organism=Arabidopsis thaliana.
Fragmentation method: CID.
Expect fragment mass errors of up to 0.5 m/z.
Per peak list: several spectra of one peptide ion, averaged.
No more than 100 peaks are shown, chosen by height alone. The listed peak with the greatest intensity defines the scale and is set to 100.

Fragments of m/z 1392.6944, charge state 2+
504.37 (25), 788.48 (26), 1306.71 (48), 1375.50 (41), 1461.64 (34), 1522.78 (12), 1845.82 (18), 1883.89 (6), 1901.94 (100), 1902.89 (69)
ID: [+304.2054]-GLVPLVGSYDESWC[+57.0215]Q[+0.9840]GLDGLASR (possible, 60%)
Annotated peaks: 788.48 [y8], 1461.64 [y13-18], 1883.89 [y17-18], 1901.94 [y17], 1902.89 [y17+i]